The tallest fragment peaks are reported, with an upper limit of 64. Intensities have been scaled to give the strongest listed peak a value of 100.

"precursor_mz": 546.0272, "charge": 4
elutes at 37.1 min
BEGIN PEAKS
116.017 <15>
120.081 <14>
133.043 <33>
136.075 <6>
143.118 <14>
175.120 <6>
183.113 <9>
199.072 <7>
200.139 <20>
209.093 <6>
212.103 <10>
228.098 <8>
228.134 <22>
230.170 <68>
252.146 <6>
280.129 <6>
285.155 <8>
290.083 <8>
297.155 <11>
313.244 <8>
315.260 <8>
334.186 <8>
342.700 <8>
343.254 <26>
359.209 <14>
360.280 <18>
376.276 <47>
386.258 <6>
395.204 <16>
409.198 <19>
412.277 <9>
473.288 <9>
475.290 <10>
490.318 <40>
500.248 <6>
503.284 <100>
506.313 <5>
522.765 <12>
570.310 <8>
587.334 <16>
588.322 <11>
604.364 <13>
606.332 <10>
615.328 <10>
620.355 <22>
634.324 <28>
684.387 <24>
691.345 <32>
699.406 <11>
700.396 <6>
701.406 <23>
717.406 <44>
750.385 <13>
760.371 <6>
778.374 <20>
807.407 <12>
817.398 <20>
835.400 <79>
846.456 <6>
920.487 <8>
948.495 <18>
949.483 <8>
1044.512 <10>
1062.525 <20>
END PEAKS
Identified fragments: 376.276 y1+; 490.318 y2+; 604.364 y3+; 717.406 y4+; 359.209 y4++; 846.456 y5+; 343.254 b1+; 503.284 b2+; 634.324 b3+; 691.345 b4+; 778.374 b5+; 835.400 b6+; 1062.525 b8+; 473.288 y2-NH3+; 587.334 y3-NH3+; 760.371 b5-H2O+; 817.398 b6-H2O+; 1044.512 b8-H2O+; 315.260 a1+; 475.290 a2+; 606.332 a3+; 750.385 a5+; 807.407 a6+; 200.139 LN-CO internal; 228.098 P[Oxidation]N internal; 228.134 LN internal; 285.155 GLN internal; 133.043 immonium C(cam); 230.170 intact tag
Possible identities:
1. [TMT6plex]-LC[Carbamidomethyl]MGSGLNLC[Carbamidomethyl]EP[Oxidation]NNK[TMT6plex], probability 0.75

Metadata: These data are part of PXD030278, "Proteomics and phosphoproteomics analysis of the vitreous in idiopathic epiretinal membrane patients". Organism(s): Homo sapiens. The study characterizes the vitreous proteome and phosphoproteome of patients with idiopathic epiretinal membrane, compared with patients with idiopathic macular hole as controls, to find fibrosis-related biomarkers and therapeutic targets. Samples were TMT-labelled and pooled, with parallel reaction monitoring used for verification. Vitreous lysed with protease and phosphatase inhibitors, acetone-precipitated, trypsin-digested, TMT-labelled, high-pH RP fractionated into 9 fractions, IMAC phosphopeptide enrichment; nanoLC-MS/MS on Orbitrap Exploris 480 with FAIMS, DDA HCD. Conditions of this sample: material: vitreous humor. Protease used: trypsin. Acquisition: HCD on Orbitrap Exploris 480.